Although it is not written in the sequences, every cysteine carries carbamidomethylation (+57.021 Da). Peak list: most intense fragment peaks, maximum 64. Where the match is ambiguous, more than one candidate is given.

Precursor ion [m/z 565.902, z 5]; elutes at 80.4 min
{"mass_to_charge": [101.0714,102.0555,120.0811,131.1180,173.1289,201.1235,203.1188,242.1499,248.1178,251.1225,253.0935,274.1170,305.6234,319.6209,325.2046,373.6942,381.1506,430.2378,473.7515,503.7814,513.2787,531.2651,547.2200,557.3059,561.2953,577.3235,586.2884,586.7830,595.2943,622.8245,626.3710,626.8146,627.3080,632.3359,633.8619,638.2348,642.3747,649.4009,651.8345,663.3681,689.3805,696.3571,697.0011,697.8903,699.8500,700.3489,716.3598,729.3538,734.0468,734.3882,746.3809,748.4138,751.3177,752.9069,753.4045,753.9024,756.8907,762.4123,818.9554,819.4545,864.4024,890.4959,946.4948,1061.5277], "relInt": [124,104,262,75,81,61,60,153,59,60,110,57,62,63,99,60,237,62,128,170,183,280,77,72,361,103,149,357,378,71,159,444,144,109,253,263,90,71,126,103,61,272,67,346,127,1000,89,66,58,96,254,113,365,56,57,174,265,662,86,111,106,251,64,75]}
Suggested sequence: QRVELLERELQELQDSLNAEREK
Probability correct: 0.99
Runners-up: none
Modified residues: none
Molecular formula: C118H201N37O43
Calculated mass: 2824.4679 Da
Intensity explained: 51%
Bond coverage: 14 of 22
Observed mass: 2824.474 Da
Order not fixed by the main ion series: Q1-E4, E7-E9, E20-K23
Marked peaks:
- a1, 101.07
- Imm-E, 102.06
- internal SL-CO, 173.13
- internal SL, 201.12
- internal LQ, 242.15
- y6 2+, 373.69
- y7 2+, 430.24
- y8 2+, 473.75
- b4, 513.28
- y9 2+, 531.27
- y4, 561.30
- b9 2+, 577.32
- y10-H2O 2+, 586.29
- y10-NH3 2+, 586.78
- y10 2+, 595.29
- y5, 632.34
- b10 2+, 633.86
- y11 2+, 651.83
- b11-NH3 2+, 689.38
- y17 3+, 696.36
- b11 2+, 697.89
- y12 2+, 716.36
- y6-NH3, 729.35
- y18 3+, 734.05
- y6, 746.38
- b12-H2O 2+, 753.40
- b12-NH3 2+, 753.90
- b12 2+, 762.41
- b13 2+, 818.96
- b13 2+ isotope, 819.45
- y8, 946.49
- y9, 1061.53

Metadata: The material is from Homo sapiens. Sample details: extract: whole proteome; method: triplex SILAC (light/medium/heavy), basic reversed-phase fractionation, Q Exactive; silac mix: light DMSO, medium lenalidomide 1 uM, heavy lenalidomide 10 uM; fraction: 09. The protease here was trypsin. The spectra were recorded with HCD fragmentation.